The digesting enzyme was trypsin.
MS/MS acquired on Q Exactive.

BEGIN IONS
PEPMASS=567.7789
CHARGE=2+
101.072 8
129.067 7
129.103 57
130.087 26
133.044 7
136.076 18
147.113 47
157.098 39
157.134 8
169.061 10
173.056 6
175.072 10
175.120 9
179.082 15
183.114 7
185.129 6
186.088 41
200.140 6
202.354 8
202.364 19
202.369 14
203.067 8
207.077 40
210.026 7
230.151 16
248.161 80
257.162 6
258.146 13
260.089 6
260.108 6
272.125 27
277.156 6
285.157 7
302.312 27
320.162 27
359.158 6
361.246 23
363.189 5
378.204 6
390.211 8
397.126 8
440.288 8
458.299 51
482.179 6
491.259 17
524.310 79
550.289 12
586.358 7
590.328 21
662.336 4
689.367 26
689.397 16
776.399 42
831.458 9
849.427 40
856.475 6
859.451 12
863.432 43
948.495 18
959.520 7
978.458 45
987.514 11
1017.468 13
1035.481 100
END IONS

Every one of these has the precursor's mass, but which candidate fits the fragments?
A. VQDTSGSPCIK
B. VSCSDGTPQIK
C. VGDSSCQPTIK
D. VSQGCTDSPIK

Candidate C, VGDSSCQPTIK. Matching b and y ions: 2 for A, 3 for B, 12 for C and 2 for D.

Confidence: very strong, 98%
Explained peaks:
* 147.113 = y1+
* 361.246 = y3+
* 458.299 = y4+
* 586.358 = y5+
* 689.367 = y6+
* 776.399 = y7+
* 863.432 = y8+
* 978.458 = y9+
* 1035.481 = y10+
* 157.098 = b2+
* 272.125 = b3+
* 359.158 = b4+
* 130.087 = y1-NH3+
* 440.288 = y4-H2O+
* 1017.468 = y10-H2O+
* 129.103 = a2+
* 173.056 = internal GD
* 175.072 = internal SS
* 203.067 = internal DS
* 260.089 = internal GDS
* 101.072 = Imm-Q